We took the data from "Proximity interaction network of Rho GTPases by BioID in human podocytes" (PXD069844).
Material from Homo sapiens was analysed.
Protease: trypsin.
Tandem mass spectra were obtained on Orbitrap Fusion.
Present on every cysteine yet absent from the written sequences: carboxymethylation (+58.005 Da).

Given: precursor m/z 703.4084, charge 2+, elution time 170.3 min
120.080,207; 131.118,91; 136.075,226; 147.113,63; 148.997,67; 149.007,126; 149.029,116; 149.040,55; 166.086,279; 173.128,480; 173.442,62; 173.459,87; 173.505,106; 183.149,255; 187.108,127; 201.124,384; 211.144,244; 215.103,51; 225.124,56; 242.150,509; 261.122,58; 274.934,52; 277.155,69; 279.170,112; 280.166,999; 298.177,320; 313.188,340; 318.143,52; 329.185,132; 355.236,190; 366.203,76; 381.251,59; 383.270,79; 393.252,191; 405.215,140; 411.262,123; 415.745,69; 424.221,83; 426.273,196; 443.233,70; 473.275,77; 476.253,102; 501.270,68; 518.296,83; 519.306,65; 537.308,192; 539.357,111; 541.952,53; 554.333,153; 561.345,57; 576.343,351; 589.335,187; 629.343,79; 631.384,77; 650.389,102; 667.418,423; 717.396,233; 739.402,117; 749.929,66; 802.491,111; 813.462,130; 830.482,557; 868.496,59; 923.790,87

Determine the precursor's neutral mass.
Evaluating 2 × (m/z − 1.00728) gives 1404.802 Da.

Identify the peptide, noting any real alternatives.
LQIAQLYPISIF
Confidence: very strong

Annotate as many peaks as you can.
F immonium (120.080), Y immonium (136.075), y1 (166.086), b2-NH3 (225.124), b2 (242.150), y2 (279.170), int(PIS-H2O) (280.166), int(PIS) (298.177), int(QIA) (313.188), b3 (355.236), y3 (366.203), int(QLY) (405.215), int(PISI) (411.262), b4 (426.273), int(AQLY) (476.253), b5-NH3 (537.308), b5 (554.333), y5 (576.343), b6-NH3 (650.389), b6 (667.418), y6 (739.402), a7 (802.491), b7-NH3 (813.462), b7 (830.482)

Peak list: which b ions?
b2, b3, b4, b5, b6 and b7.

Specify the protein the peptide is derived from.
Disks large homolog 1 (DLG1, Q12959), residues 818 to 829.